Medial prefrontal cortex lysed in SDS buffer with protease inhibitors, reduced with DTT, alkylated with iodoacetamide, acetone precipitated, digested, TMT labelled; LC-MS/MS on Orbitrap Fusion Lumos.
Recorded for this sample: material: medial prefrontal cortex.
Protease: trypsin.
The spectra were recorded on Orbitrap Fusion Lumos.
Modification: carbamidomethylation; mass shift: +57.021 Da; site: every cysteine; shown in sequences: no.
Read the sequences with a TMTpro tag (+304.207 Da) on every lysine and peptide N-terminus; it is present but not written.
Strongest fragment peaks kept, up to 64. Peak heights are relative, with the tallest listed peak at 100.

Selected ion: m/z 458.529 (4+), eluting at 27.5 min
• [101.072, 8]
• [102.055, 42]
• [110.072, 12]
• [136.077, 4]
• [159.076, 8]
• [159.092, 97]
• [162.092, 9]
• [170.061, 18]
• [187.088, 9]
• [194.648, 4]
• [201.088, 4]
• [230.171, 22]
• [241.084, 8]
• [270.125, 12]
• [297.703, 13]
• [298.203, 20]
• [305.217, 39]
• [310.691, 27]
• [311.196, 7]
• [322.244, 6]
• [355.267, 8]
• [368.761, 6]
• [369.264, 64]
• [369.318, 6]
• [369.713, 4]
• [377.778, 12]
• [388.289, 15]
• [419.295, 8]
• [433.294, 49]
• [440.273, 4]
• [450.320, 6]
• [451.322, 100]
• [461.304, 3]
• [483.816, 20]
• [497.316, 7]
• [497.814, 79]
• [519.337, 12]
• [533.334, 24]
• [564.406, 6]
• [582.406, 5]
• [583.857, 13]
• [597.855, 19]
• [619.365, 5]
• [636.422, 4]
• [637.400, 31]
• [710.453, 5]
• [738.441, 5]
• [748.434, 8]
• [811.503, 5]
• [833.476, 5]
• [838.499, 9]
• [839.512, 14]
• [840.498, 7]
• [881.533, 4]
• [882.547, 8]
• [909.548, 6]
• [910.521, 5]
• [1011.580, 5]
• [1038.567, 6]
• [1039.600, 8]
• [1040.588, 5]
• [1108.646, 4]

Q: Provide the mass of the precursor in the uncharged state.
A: In daltons, 1830.087, from (m/z − 1.00728) × 4.

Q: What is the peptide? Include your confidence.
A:
1. KQEAEWK: 99%

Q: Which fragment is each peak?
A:
- immonium Q, 101.072
- immonium E, 102.055
- immonium W, 159.092
- int(EA), 201.088
- cleaved tag, 305.217
- y2-NH3++, 310.691
- b1++, 369.264
- b2++, 433.294
- y1, 451.322
- b3++, 497.814
- b4++, 533.334
- b5++, 597.855
- y2, 637.400
- y3-H2O, 748.434

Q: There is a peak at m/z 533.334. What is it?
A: The ion observed at m/z 533.334 is b4++. It represents the first 4 residues (KQEA), charge 2+.

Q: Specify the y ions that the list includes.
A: y1 and y2.

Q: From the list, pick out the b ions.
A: b1, b2, b3, b4 and b5.

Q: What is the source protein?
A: Clathrin light chain A (Clta, O08585), residues 129 to 135.